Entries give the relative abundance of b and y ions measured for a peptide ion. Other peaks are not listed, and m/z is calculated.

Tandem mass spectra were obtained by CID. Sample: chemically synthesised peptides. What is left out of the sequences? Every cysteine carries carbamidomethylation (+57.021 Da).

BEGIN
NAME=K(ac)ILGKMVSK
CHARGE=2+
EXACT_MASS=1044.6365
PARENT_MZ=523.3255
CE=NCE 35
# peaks
• 234.145 — 120 y2;
• 284.197 — 290 b2;
• 333.213 — 50 y3;
• 381.731 — 20 y7^2;
• 397.281 — 130 b3;
• 406.757 — 40 b7^2;
• 438.273 — 100 y8^2;
• 450.273 — 20 b8^2;
• 454.302 — 30 b4;
• 464.254 — 100 y4;
• 582.397 — 30 b5;
• 592.349 — 40 y5;
• 649.370 — 360 y6;
• 713.438 — 80 b6;
• 762.454 — 1000 y7;
• 812.506 — 320 b7;
• 875.538 — 50 y8;
• 899.538 — 190 b8
END

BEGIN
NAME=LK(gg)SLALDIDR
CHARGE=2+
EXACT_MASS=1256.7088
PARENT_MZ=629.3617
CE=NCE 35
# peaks
• 290.146 — 30 y2;
• 356.229 — 200 b2;
• 403.230 — 160 y3;
• 443.261 — 110 b3;
• 518.257 — 180 y4;
• 542.306 — 10 b9^2;
• 556.345 — 70 b4;
• 572.820 — 200 y9^2;
• 702.378 — 250 y6;
• 740.466 — 100 b6;
• 815.462 — 210 y7;
• 855.493 — 70 b7;
• 902.494 — 1000 y8;
• 968.578 — 30 b8;
• 1083.604 — 40 b9
END

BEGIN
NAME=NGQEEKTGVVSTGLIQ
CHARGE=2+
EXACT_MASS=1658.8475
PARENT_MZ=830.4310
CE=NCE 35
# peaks
• 260.160 — 73 y2;
• 429.173 — 24 b4;
• 430.266 — 73 y4;
• 472.228 — 171 b9^2;
• 531.314 — 98 y5;
• 558.215 — 73 b5;
• 618.346 — 463 y6;
• 644.312 — 171 b13^2;
• 686.310 — 195 b6;
• 700.854 — 683 b14^2;
• 717.414 — 366 y7;
• 744.899 — 49 y14^2;
• 757.396 — 927 b15^2;
• 773.410 — 49 y15^2;
• 787.358 — 122 b7;
• 844.380 — 49 b8;
• 873.504 — 73 y9;
• 943.448 — 512 b9;
• 974.552 — 122 y10;
• 1042.516 — 1000 b10;
• 1102.647 — 98 y11;
• 1129.548 — 195 b11;
• 1230.596 — 171 b12;
• 1231.689 — 122 y12;
• 1287.618 — 49 b13;
• 1360.732 — 49 y13;
• 1400.702 — 293 b14;
• 1513.786 — 146 b15
END

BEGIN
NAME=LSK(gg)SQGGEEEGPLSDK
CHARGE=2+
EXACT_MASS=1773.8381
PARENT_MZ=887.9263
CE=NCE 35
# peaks
• 262.140 — 30 y2;
• 349.172 — 180 y3;
• 443.261 — 260 b3;
• 451.222 — 20 b8^2;
• 462.256 — 20 y4;
• 502.233 — 10 y9^2;
• 515.744 — 20 b9^2;
• 530.293 — 100 b4;
• 559.309 — 230 y5;
• 580.265 — 10 b10^2;
• 616.330 — 670 y6;
• 623.283 — 40 y12^2;
• 658.352 — 220 b5;
• 713.844 — 30 b13^2;
• 715.373 — 110 b6;
• 745.373 — 320 y7;
• 757.360 — 20 b14^2;
• 772.395 — 70 b7;
• 787.868 — 870 y14^2;
• 814.874 — 100 b15^2;
• 831.384 — 710 y15^2;
• 874.415 — 270 y8;
• 901.437 — 90 b8;
• 1003.458 — 120 y9;
• 1030.480 — 180 b9;
• 1060.479 — 360 y10;
• 1117.501 — 1000 y11;
• 1159.523 — 370 b10;
• 1216.544 — 100 b11;
• 1245.559 — 220 y12;
• 1313.597 — 30 b12;
• 1332.591 — 740 y13;
• 1426.681 — 190 b13;
• 1513.713 — 90 b14;
• 1574.729 — 10 y14;
• 1628.740 — 50 b15
END

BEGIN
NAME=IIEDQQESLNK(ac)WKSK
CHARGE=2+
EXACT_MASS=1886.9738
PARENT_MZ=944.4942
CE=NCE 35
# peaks
• 356.218 — 70 b3;
• 362.240 — 110 y3;
• 471.245 — 100 b4;
• 473.279 — 30 y7^2;
• 516.795 — 10 y8^2;
• 548.319 — 420 y4;
• 581.317 — 50 y9^2;
• 599.304 — 70 b5;
• 645.346 — 20 y10^2;
• 670.838 — 80 b11^2;
• 709.375 — 550 y11^2;
• 718.425 — 290 y5;
• 727.362 — 120 b6;
• 763.878 — 40 b12^2;
• 766.889 — 700 y12^2;
• 827.925 — 40 b13^2;
• 831.410 — 850 y13^2;
• 832.468 — 720 y6;
• 856.405 — 190 b7;
• 871.441 — 60 b14^2;
• 887.952 — 250 y14^2;
• 1032.584 — 1000 y8;
• 1056.521 — 160 b9;
• 1161.626 — 690 y9;
• 1170.564 — 50 b10;
• 1289.685 — 380 y10;
• 1340.669 — 390 b11;
• 1417.743 — 120 y11;
• 1526.749 — 130 b12;
• 1532.770 — 100 y12;
• 1654.844 — 30 b13;
• 1661.813 — 140 y13;
• 1741.875 — 50 b14
END

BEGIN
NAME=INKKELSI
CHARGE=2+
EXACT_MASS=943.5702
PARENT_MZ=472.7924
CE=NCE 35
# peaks
• 219.134 — 120 y2;
• 228.134 — 90 b2;
• 242.666 — 30 b4^2;
• 332.218 — 20 y3;
• 356.229 — 20 b3;
• 359.229 — 70 y6^2;
• 363.729 — 30 b6^2;
• 407.245 — 310 b7^2;
• 416.250 — 1000 y7^2;
• 461.261 — 30 y4;
• 484.324 — 10 b4;
• 589.356 — 160 y5;
• 613.367 — 60 b5;
• 717.451 — 340 y6;
• 726.451 — 150 b6;
• 813.483 — 70 b7;
• 831.493 — 110 y7
END

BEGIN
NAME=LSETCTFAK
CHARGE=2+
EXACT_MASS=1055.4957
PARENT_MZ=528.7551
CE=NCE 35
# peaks
• 201.123 — 240 b2;
• 218.150 — 60 y2;
• 313.652 — 30 y5^2;
• 330.166 — 40 b3;
• 365.218 — 140 y3;
• 428.697 — 90 y7^2;
• 431.214 — 70 b4;
• 466.266 — 110 y4;
• 472.213 — 80 y8^2;
• 591.244 — 20 b5;
• 626.297 — 250 y5;
• 692.292 — 30 b6;
• 727.344 — 580 y6;
• 839.360 — 50 b7;
• 856.387 — 1000 y7;
• 910.398 — 60 b8;
• 943.419 — 380 y8
END

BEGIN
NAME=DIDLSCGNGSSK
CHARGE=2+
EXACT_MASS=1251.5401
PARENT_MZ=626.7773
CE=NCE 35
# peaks
• 229.118 — 150 b2;
• 234.145 — 30 y2;
• 321.177 — 40 y3;
• 344.145 — 480 b3;
• 378.198 — 80 y4;
• 398.666 — 20 y8^2;
• 455.208 — 20 y9^2;
• 457.229 — 240 b4;
• 492.241 — 40 y5;
• 512.722 — 250 y10^2;
• 544.261 — 200 b5;
• 549.263 — 230 y6;
• 569.264 — 20 y11^2;
• 704.292 — 70 b6;
• 709.293 — 410 y7;
• 761.313 — 30 b7;
• 796.325 — 1000 y8;
• 875.356 — 50 b8;
• 909.409 — 250 y9;
• 932.378 — 40 b9;
• 1019.410 — 40 b10;
• 1024.436 — 570 y10;
• 1106.442 — 20 b11
END

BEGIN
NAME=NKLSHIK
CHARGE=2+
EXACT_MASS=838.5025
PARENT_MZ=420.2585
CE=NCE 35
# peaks
• 147.113 — 102 y1;
• 243.145 — 184 b2;
• 260.197 — 102 y2;
• 347.206 — 20 b6^2;
• 356.229 — 245 b3;
• 363.237 — 163 y6^2;
• 397.256 — 61 y3;
• 443.261 — 20 b4;
• 484.288 — 449 y4;
• 580.320 — 163 b5;
• 597.372 — 1000 y5;
• 693.404 — 326 b6
END

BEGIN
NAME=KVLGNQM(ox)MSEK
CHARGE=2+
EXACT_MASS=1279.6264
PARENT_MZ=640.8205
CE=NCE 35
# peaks
• 228.171 — 56 b2;
• 276.155 — 56 y2;
• 341.255 — 56 b3;
• 363.187 — 167 y3;
• 494.228 — 167 y4;
• 512.319 — 111 b5;
• 527.239 — 167 y9^2;
• 567.768 — 56 b10^2;
• 576.773 — 167 y10^2;
• 769.322 — 111 y6;
• 883.365 — 111 y7;
• 918.454 — 111 b8;
• 940.386 — 556 y8;
• 1005.486 — 167 b9;
• 1053.470 — 1000 y9;
• 1134.528 — 278 b10;
• 1152.539 — 500 y10
END

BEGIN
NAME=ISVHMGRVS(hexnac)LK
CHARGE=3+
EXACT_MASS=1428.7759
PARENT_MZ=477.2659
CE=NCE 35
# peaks
• 201.123 — 100 b2;
• 260.197 — 20 y2;
• 391.211 — 30 b7^2;
• 403.243 — 30 y5^2;
• 431.753 — 80 y6^2;
• 437.251 — 60 b4;
• 440.745 — 60 b8^2;
• 497.273 — 120 y7^2;
• 550.308 — 80 y3;
• 565.803 — 500 y8^2;
• 568.291 — 70 b5;
• 585.800 — 20 b9^2;
• 615.337 — 1000 y9^2;
• 642.342 — 30 b10^2;
• 649.377 — 20 y4;
• 658.853 — 740 y10^2
END